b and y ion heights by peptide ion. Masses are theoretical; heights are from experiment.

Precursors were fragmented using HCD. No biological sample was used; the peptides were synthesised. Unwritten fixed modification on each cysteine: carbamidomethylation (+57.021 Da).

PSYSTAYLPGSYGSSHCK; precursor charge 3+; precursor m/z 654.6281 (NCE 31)
-----
147.113 [56] y1
185.092 [99] b2
307.143 [85] y2
338.148 [17] y6²⁺
348.155 [60] b3
419.679 [43] y7²⁺
435.187 [70] b4
444.202 [60] y3
463.195 [48] y8²⁺
491.706 [43] y9²⁺
531.234 [190] y4
540.232 [999] y10²⁺
596.774 [73] y11²⁺
607.272 [277] b6
618.266 [59] y5
675.288 [255] y6
764.348 [16] y14²⁺
770.336 [257] b7
838.351 [117] y7
883.420 [81] b8
925.383 [110] y8
982.405 [204] y9
1079.458 [685] y10
1192.542 [32] y11
1355.605 [14] y12
-----

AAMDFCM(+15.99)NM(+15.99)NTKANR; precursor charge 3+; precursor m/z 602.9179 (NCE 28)
-----
143.081 [257] b2
175.119 [66] y1
274.122 [50] b3
289.162 [51] y2
360.199 [120] y3
389.149 [100] b4
425.714 [22] y7²⁺
482.735 [81] y8²⁺
488.294 [56] y4
556.253 [272] y9²⁺
589.342 [28] y5
636.268 [551] y10²⁺
709.802 [657] y11²⁺
759.796 [60] b13²⁺
767.316 [999] y12²⁺
832.836 [585] y13²⁺
850.420 [18] y7
868.355 [50] y14²⁺
964.463 [21] y8
-----

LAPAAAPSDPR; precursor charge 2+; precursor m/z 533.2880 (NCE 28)
-----
175.119 [17] y1
185.128 [53] b2
272.172 [705] y2
282.181 [12] b3
286.145 [16] y5²⁺
353.218 [29] b4
424.255 [51] b5
441.227 [999] y9²⁺
476.746 [33] y10²⁺
495.293 [67] b6
571.283 [259] y5
642.321 [138] y6
713.358 [127] y7
784.395 [77] y8
881.448 [103] y9
-----

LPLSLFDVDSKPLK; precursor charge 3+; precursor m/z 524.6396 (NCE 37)
-----
147.113 [337] y1
211.144 [715] b2
260.197 [113] y2
286.692 [124] y5²⁺
324.228 [67] b3
344.205 [138] y6²⁺
357.250 [999] y3
393.740 [167] y7²⁺
411.260 [255] b4
485.345 [105] y4
524.344 [97] b5
524.787 [264] y9²⁺
572.377 [360] y5
581.329 [63] y10²⁺
624.845 [209] y11²⁺
681.387 [79] y12²⁺
687.404 [755] y6
786.472 [405] y7
901.499 [465] y8
1048.567 [368] y9
1161.651 [73] y10
-----